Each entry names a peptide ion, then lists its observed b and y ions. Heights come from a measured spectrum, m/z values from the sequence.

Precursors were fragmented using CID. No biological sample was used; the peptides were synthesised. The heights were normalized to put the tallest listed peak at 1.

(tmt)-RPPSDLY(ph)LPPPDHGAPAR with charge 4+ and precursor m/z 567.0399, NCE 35
391.7216; 1.00 b5 2+,
626.3204; 0.71 b8 2+,
627.2961; 0.63 y17 3+,
471.2674; 0.44 y5,
507.7594; 0.40 y10 2+,
829.4131; 0.28 b12 2+,
820.4060; 0.26 y8,
304.6668; 0.24 y6 2+,
459.2330; 0.22 y9 2+,
742.3583; 0.21 y13 2+,
608.3263; 0.19 y6,
617.9713; 0.18 b14 3+,
343.2088; 0.17 y3,
674.8468; 0.17 b9 2+,
641.6503; 0.15 b15 3+,
598.9641; 0.14 b13 3+,
723.3533; 0.12 y7,
376.5367; 0.10 y11 3+,
414.2459; 0.10 y4,
569.7784; 0.10 b7 2+,
697.6802; 0.10 b17 3+,
448.2636; 0.09 b6 2+,
917.4588; 0.08 y9,
386.2713; 0.07 b1,
1014.5115; 0.07 y10,
410.7067; 0.06 y8 2+,
1251.6337; 0.06 b8,
533.5836; 0.05 y14 3+,
674.0012; 0.04 b16 3+,
685.8163; 0.04 y12 2+,
771.8996; 0.04 b11 2+,
334.2081; 0.03 b4 2+,
483.3241; 0.03 b2,
495.2413; 0.03 y13 3+,
594.9452; 0.03 y16 3+,
782.4358; 0.03 b5,
175.1190; 0.02 y1,
667.4089; 0.02 b4,
457.5466; 0.01 y12 3+

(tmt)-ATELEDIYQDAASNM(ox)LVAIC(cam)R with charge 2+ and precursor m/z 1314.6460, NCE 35
888.4512; 1.00 b6,
1407.6841; 0.63 b10,
1001.5353; 0.43 b7,
1221.6078; 0.36 y11,
1164.5986; 0.25 b8,
773.4243; 0.21 b5,
531.2976; 0.17 b3,
1627.7567; 0.17 y14,
1292.6571; 0.16 b9,
1478.7212; 0.16 b11,
1549.7583; 0.16 b12,
1740.8407; 0.16 y15,
519.2708; 0.15 y4,
644.3817; 0.13 b4,
1079.5336; 0.11 y9,
928.4375; 0.08 y16 2+,
1150.5707; 0.08 y10,
1464.6934; 0.07 y13,
731.4233; 0.06 y6,
814.3820; 0.06 y14 2+,
1336.6348; 0.06 y12,
1855.8677; 0.06 y16,
618.3392; 0.05 y5,
1750.8333; 0.05 b14,
870.9240; 0.04 y15 2+,
992.5016; 0.04 y8,
1636.7904; 0.04 b13,
1984.9103; 0.04 y17,
448.2337; 0.03 y3,
402.2550; 0.02 b2,
732.8503; 0.02 y13 2+,
878.4587; 0.02 y7,
1897.8687; 0.01 b15

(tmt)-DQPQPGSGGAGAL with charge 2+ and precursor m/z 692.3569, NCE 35
698.3671; 1.00 b4,
473.2557; 0.34 b2,
939.4733; 0.30 b7,
686.3468; 0.23 y9,
445.2405; 0.20 y6,
1124.5533; 0.17 b10,
570.3085; 0.14 b3,
911.4581; 0.14 y11,
345.1971; 0.13 b1,
388.2191; 0.10 y5,
852.4413; 0.08 b6,
996.4948; 0.08 b8,
1053.5162; 0.07 b9,
260.1605; 0.06 y3,
589.2940; 0.06 y8,
532.2725; 0.05 y7,
1039.5167; 0.04 y12,
331.1976; 0.03 y4,
1181.5748; 0.03 b11,
795.4199; 0.02 b5,
814.4053; 0.02 y10

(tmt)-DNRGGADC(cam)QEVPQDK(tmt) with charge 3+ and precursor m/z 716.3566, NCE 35
666.7936; 1.00 b10 2+,
458.2277; 0.74 b7 2+,
376.2757; 0.30 y1,
886.3970; 0.24 b14 2+,
901.9363; 0.22 y14 2+,
345.1971; 0.14 b1,
1232.6143; 0.13 y8,
358.7107; 0.12 y4 2+,
602.2723; 0.12 b9 2+,
491.3027; 0.11 y2,
815.4824; 0.08 y5,
619.3613; 0.06 y3,
915.4482; 0.06 b7,
459.2401; 0.05 b2,
1431.6484; 0.05 b11,
538.2430; 0.03 b8 2+,
672.3627; 0.03 b4,
764.8542; 0.03 b12 2+,
828.8835; 0.03 b13 2+,
1332.5800; 0.03 b10,
365.1957; 0.02 b5 2+,
400.7143; 0.02 b6 2+,
944.5250; 0.02 y6,
308.1742; 0.01 b3 2+,
615.3412; 0.01 b3

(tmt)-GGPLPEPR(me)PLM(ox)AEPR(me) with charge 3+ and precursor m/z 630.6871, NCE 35
802.9370; 1.00 b13 2+,
555.8080; 0.98 y9 2+,
780.4453; 0.66 b6,
286.1874; 0.41 y2,
524.3110; 0.41 b8 2+,
554.3500; 0.07 b4,
843.4393; 0.04 y7,
287.1917; 0.03 b1,
738.4157; 0.03 b12 2+,
851.4634; 0.02 b14 2+,
189.1346; 0.01 y1,
620.3293; 0.01 y10 2+,
668.8557; 0.01 y11 2+,
702.8972; 0.01 b11 2+

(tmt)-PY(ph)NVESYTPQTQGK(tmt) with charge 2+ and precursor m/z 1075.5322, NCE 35
887.5148; 1.00 y6,
912.4066; 0.34 b5,
988.5625; 0.33 y7,
1238.6578; 0.25 y9,
783.3640; 0.16 b4,
1367.7004; 0.15 y10,
662.4034; 0.12 y4,
433.2972; 0.11 y2,
1151.6259; 0.11 y8,
684.2955; 0.09 b3,
561.3558; 0.07 y3,
999.4386; 0.07 b6,
376.2757; 0.06 y1,
1263.5496; 0.06 b8,
1488.6609; 0.06 b10,
1162.5020; 0.05 b7,
1466.7688; 0.05 y11,
1580.8118; 0.04 y12,
570.2526; 0.03 b2,
790.4620; 0.03 y5,
1717.7672; 0.03 b12,
1774.7887; 0.02 b13